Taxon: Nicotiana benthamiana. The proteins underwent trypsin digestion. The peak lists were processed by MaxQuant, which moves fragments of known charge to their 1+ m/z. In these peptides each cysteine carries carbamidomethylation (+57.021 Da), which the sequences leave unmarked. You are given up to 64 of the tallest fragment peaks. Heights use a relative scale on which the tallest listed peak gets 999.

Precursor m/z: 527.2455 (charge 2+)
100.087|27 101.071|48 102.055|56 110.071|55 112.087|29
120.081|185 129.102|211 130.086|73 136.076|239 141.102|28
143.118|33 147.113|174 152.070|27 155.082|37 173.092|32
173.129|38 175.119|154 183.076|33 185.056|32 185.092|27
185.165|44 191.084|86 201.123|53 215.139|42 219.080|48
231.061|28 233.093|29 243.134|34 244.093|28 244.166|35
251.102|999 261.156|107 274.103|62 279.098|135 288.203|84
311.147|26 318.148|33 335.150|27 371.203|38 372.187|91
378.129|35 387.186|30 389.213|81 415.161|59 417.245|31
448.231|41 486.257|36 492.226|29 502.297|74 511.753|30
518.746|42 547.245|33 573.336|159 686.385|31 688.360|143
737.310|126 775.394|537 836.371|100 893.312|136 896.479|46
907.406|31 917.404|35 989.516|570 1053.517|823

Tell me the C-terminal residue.
Lysine, symbol K.

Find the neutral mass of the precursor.
1052.476 Da, which is the difference m/z − 1.00728 multiplied by 2.

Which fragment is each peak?
147.113 = y1, 261.156 = y2, 389.213 = y3, 502.297 = y4, 573.336 = y5, 688.360 = y6, 775.394 = y7, 279.098 = b2, 129.102 = y1-H2O, 130.086 = y1-NH3, 371.203 = y3-H2O, 372.187 = y3-NH3, 251.102 = a2, 274.103 = internal SDA, 387.186 = internal SDAI, 101.071 = imm. Q, 136.076 = imm. Y

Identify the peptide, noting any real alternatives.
{"DYSDAIQNK": "99%"}

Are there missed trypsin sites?
Zero.

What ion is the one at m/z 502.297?
At m/z 502.297 the ion is y4, which denotes the last 4 residues (IQNK), charge 1+.

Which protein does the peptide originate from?
Retinoblastoma-related protein 1 (RB1, Q9SXN6, Nicotiana tabacum), residues 330 to 338; the same sequence is also encoded elsewhere (other genes: 4).